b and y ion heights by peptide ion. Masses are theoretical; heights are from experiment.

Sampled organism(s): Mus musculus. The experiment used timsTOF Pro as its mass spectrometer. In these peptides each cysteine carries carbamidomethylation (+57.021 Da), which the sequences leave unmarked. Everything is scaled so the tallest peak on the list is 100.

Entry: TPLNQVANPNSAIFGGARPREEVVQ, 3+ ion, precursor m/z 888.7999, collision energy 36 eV
{426.235, 59.3} [b4]
{542.299, 12.1} [y9^2+]
{724.399, 43.9} [b7]
{838.442, 36.3} [b8]
{904.974, 46.1} [b18^2+]
{913.979, 50.5} [y17^2+]
{971.000, 47.2} [y18^2+]
{1006.519, 100.0} [y19^2+]
{1056.053, 58.3} [y20^2+]

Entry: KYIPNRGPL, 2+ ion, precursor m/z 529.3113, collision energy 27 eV
{405.250, 30.1} [b3]
{442.277, 9.5} [y4]
{556.320, 5.4} [y5]
{616.345, 4.6} [b5]
{653.373, 100.0} [y6]
{766.457, 21.4} [y7]
{772.446, 9.3} [b6]
{829.468, 11.2} [b7]
{929.520, 13.3} [y8]

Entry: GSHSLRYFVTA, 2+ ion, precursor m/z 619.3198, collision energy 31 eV
{638.337, 38.2} [b6]
{756.404, 31.6} [y6]
{801.400, 96.0} [b7]
{869.488, 42.1} [y7]
{948.469, 100.0} [b8]
{956.520, 69.7} [y8]
{1047.537, 85.5} [b9]
{1093.579, 75.0} [y9]

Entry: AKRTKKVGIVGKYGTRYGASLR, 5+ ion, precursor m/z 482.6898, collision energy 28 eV
{356.240, 14.8} [b3]
{375.235, 17.4} [y3]
{406.777, 44.6} [b7^2+]
{435.288, 32.9} [b8^2+]
{446.272, 17.1} [y4]
{462.257, 15.1} [y8^2+]
{490.767, 54.3} [y9^2+]
{491.830, 38.3} [b9^2+]
{503.294, 22.8} [y5]
{541.364, 15.8} [b10^2+]
{569.875, 17.1} [b11^2+]
{572.299, 100.0} [y10^2+]
{585.383, 35.9} [b5]
{633.922, 48.3} [b12^2+]
{636.346, 37.9} [y11^2+]
{664.857, 82.9} [y12^2+]
{666.357, 9.7} [y6]
{713.478, 30.2} [b6]
{714.391, 33.2} [y13^2+]
{799.444, 16.1} [y15^2+]
{812.547, 13.4} [b7]
{822.458, 15.1} [y7]
{848.978, 17.4} [y16^2+]
{869.568, 26.5} [b8]
{980.527, 18.5} [y9]

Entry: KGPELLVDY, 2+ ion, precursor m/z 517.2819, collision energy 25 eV
{297.108, 55.0} [y2]
{525.303, 68.0} [b5]
{638.387, 44.0} [b6]
{737.456, 65.0} [b7]
{852.483, 100.0} [b8]

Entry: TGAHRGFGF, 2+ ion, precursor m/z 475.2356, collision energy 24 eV
{367.172, 26.6} [b4]
{370.176, 35.1} [y3]
{523.274, 20.8} [b5]
{580.295, 41.6} [b6]
{583.299, 45.5} [y5]
{720.358, 100.0} [y6]
{727.363, 21.4} [b7]
{784.385, 50.0} [b8]
{791.395, 27.3} [y7]
{848.416, 24.7} [y8]

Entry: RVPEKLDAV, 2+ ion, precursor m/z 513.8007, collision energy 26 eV
{304.150, 64.0} [y3]
{417.234, 49.6} [y4]
{482.272, 100.0} [b4]
{545.329, 40.6} [y5]
{610.367, 49.6} [b5]
{723.451, 80.2} [b6]
{771.425, 43.2} [y7]
{838.478, 55.9} [b7]
{909.515, 29.7} [b8]